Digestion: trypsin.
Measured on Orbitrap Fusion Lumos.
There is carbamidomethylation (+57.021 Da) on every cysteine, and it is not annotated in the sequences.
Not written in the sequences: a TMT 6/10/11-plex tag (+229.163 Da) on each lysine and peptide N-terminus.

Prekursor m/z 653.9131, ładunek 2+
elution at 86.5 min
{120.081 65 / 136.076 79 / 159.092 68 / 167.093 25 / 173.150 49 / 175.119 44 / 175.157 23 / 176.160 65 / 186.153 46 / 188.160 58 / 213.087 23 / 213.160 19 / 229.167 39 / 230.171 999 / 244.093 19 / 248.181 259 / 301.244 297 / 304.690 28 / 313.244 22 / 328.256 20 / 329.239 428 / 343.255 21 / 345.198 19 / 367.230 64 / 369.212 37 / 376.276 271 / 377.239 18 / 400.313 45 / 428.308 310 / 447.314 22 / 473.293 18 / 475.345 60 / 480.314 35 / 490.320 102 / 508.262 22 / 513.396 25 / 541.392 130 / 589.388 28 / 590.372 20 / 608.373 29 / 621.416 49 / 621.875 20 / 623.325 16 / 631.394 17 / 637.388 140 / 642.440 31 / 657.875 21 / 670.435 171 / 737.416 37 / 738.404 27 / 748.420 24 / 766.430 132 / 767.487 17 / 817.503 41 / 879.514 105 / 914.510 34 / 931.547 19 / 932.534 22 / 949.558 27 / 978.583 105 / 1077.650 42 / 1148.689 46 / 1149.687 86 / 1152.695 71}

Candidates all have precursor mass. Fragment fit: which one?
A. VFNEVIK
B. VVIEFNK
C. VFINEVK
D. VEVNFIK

Best fit: B
Matched b and y ions by option: 4 for A, 12 for B, 6 for C and 4 for D.

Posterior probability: 99%
Peak assignments:
- y1, 376.276
- y2, 490.320
- y3, 637.388
- y4, 766.430
- y5, 879.514
- y6, 978.583
- b1, 329.239
- b2, 428.308
- b3, 541.392
- b4, 670.435
- b5, 817.503
- b6, 931.547
- y2-NH3, 473.293
- y4-H2O, 748.420
- a1, 301.244
- a2, 400.313
- a3, 513.396
- a4, 642.440
- internal-VI, 213.160
- imm F, 120.081
- intact tag, 230.171